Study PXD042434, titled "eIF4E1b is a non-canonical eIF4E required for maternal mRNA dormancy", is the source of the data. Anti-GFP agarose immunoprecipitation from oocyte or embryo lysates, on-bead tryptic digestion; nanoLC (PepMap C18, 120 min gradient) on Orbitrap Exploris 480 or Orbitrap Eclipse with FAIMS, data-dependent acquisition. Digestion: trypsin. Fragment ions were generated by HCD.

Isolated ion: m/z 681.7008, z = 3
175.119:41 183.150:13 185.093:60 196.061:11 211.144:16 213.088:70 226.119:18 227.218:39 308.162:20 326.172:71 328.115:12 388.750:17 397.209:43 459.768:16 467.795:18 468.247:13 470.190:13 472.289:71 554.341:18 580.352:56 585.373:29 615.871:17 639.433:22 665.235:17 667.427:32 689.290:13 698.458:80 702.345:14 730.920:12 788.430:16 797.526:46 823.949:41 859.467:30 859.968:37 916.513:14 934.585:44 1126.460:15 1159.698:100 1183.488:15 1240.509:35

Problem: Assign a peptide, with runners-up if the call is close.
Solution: DPLAADETAPQHVLLPTVR - near certain

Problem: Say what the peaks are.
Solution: 175.12 (y1) | 183.15 (internal-PL-CO) | 185.09 (a2) | 211.14 (internal-PL) | 213.09 (b2) | 226.12 (internal-PQ) | 308.16 (b3-H2O) | 326.17 (b3) | 397.21 (b4) | 467.80 (y8(2+)) | 468.25 (b5) | 472.29 (y4) | 580.35 (y10(2+)) | 585.37 (y5) | 615.87 (y11(2+)) | 698.46 (y6) | 730.92 (y13(2+)) | 788.43 (y14(2+)) | 797.53 (y7) | 823.95 (y15(2+)) | 859.47 (y16(2+)) | 859.97 (y16(2+)+i) | 934.59 (y8) | 1159.70 (y10)

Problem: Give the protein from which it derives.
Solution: Protein LTV1 homolog (ltv1, Q5U3J8), residues 27 to 45.